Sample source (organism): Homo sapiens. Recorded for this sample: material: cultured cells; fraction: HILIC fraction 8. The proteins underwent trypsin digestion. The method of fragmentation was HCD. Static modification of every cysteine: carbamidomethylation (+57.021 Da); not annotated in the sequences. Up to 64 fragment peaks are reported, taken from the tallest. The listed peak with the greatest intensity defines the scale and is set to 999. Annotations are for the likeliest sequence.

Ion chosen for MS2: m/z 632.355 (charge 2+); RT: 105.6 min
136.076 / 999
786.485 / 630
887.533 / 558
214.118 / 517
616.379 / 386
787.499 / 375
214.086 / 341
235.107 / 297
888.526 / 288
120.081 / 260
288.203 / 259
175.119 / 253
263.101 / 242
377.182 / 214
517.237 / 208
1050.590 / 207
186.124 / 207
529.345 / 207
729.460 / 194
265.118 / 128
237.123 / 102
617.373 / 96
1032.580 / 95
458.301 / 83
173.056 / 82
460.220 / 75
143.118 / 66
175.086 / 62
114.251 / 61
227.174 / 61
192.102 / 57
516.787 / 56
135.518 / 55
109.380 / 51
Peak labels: 175.119 y1 | 288.203 y2 | 458.301 y4 | 529.345 y5 | 616.379 y6 | 729.460 y7 | 786.485 y8 | 887.533 y9 | 1050.590 y10 | 214.118 b2 | 377.182 b3 | 1032.580 y10-H2O | 516.787 y10-H2O^2 | 460.220 b4-H2O | 517.237 b5-H2O | 186.124 a2 | 227.174 int. LL | 237.123 int. YT-CO | 265.118 int. YT | 136.076 imm(Y)
Best match: [Carbamyl]-GIYTGLSAGLLR
Probability correct: 99%
Modified residues: carbamylation on the N-terminus; Molecular formula: C56H94N16O17; Calculated mass: 1262.6983 Da; Intensity explained: 70%; Protein match: Mitochondrial 2-oxoglutarate/malate carrier protein (SLC25A11, Q02978); Protein positions: 79-90; Observed mass: 1262.695 Da